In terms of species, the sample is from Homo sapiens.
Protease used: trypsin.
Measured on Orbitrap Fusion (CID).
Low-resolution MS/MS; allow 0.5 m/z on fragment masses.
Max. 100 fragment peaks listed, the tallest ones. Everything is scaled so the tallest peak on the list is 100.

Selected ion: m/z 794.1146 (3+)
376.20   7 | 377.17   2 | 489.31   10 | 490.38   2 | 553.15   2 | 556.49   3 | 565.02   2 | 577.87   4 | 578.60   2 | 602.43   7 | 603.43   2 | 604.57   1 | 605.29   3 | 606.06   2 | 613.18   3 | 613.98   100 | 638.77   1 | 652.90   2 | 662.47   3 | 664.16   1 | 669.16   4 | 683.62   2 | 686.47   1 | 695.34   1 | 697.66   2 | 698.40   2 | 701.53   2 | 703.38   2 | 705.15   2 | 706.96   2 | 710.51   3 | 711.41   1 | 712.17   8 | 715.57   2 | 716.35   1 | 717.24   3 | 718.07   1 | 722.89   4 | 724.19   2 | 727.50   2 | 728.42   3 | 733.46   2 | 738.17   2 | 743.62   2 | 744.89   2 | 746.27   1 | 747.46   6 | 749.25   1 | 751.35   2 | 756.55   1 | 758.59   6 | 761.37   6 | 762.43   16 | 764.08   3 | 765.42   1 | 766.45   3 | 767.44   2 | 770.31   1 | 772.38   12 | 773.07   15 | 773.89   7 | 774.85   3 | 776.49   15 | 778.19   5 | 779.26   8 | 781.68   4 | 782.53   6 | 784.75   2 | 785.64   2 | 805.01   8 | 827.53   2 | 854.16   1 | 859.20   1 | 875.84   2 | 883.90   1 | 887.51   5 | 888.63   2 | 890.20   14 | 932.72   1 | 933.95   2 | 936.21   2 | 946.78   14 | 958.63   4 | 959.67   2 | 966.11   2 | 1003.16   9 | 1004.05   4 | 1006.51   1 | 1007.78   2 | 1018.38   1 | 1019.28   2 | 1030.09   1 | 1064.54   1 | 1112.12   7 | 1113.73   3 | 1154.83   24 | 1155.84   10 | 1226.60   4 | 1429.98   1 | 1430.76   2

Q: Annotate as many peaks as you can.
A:
376.20: y_1
489.31: y_2
602.43: y_3
772.38: y_4
887.51: y_5
958.63: y_6
1154.83: y_8
577.87: y_8++
1226.60: b_8
613.98: b_8++
662.47: b_9++
747.46: b_11++
805.01: b_12++
890.20: b_13++
946.78: b_14++
1003.16: b_15++
377.17: y_1 isotope
490.38: y_2 isotope
603.43: y_3 isotope
888.63: y_5 isotope
959.67: y_6 isotope
1155.84: y_8 isotope

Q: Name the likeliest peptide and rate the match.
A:
#1 (tmt)-DRYYGINDPVADK(ac)LLK(tmt) - confident, 99%

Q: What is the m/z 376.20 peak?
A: m/z 376.20, ion y_1, the last residue (K), charge 1+.

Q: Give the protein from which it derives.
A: Pre-mRNA-splicing factor RBM22 (RBM22, Q9NW64), residues 200 to 215.

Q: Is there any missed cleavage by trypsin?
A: The number of missed sites is 1: after R2.